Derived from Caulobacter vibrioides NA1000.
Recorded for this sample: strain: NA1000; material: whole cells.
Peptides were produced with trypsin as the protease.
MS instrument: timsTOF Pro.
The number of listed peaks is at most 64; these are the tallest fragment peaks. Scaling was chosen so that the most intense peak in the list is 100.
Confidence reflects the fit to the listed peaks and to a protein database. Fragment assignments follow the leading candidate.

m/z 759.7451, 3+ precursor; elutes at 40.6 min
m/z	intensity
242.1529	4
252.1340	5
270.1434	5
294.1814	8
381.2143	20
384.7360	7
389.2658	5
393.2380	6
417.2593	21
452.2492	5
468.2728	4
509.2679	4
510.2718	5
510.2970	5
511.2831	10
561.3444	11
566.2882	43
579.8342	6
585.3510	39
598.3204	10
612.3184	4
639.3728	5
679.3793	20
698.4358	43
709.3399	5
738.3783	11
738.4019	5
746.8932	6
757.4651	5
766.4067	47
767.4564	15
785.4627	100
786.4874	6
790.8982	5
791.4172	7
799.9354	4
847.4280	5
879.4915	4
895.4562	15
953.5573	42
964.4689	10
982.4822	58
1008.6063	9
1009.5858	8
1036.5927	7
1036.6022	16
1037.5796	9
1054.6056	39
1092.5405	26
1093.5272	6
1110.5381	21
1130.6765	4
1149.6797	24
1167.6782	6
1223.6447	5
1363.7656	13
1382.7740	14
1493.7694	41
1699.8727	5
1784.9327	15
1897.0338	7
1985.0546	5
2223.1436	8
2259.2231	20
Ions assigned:
252.13: int(PAT-H2O)
270.14: int(PAT)
294.18: y2
381.21: y3
389.27: a3
393.24: b7²⁺
417.26: b3
468.27: b9-H2O²⁺
509.27: y4
566.29: y5
585.35: b5
598.32: int(PATLQS)
612.32: y11²⁺
639.37: b12-H2O²⁺
679.38: y6
698.44: b6
738.38: y14-NH3²⁺
746.89: y14²⁺
766.41: y7
767.46: b7-H2O
785.46: b7
791.42: b15-NH3²⁺
799.94: b15²⁺
895.46: y8
953.56: b9
964.47: y9-H2O
982.48: y9
1036.59: b10-H2O
1037.58: b10-NH3
1054.61: b10
1092.54: y10-H2O
1093.53: y10-NH3
1110.54: y10
1149.68: b11-H2O
1167.68: b11
1223.64: y11
1382.77: b13
1897.03: b18
Likeliest peptide: RFLPALSPATLQSESLGQSFK - 99%
Modifications: none | Chemical formula: C103H165N27O31 | Calculated mass: 2276.2165 Da | Error: -1.3 ppm | Backbone bonds with an ion: 15 of 20 | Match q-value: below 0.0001 | Source protein: Large ribosomal subunit protein bL28 (rpmB, B8H0R5) | Species: Caulobacter vibrioides | Order not shown by the fragments: R1-L3, P4-A5, P8-A9, F20-K21